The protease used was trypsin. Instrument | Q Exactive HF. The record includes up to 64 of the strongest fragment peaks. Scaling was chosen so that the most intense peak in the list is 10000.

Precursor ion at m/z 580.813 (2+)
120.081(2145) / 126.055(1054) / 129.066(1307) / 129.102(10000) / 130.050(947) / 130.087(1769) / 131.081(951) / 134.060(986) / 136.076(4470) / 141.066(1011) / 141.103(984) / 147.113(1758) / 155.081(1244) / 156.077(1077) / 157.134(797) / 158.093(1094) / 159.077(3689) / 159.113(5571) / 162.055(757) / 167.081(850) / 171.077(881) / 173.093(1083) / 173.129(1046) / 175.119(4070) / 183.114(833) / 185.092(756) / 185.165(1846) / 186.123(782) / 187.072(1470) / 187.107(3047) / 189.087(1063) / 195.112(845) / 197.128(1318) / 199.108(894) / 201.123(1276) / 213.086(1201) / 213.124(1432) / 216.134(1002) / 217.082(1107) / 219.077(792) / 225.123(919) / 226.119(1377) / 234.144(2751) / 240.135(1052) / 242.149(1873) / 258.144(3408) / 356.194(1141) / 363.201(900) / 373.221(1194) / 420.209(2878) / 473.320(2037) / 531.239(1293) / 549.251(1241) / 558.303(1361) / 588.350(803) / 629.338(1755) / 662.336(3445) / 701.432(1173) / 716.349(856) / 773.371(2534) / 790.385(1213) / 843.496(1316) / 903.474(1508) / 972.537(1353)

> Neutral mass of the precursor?
The value is 1159.611 Da, the product of (m/z − 1.00728) and 2.

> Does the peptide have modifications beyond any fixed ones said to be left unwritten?
Negative.

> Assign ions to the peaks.
y1-H2O = 129.102, y1-NH3 = 130.087, a2 = 131.081, b2-H2O = 141.066, y1 = 147.113, b2 = 159.077, y2-H2O = 216.134, y2 = 234.144, b3-H2O = 240.135, b3 = 258.144, y4 = 420.209, y5-H2O = 531.239, y5 = 549.251, y6 = 662.336, y7-NH3 = 773.371, y7 = 790.385, y8 = 903.474

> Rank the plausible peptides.
TGVIQLEGESK (99%)

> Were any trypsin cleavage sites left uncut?
No.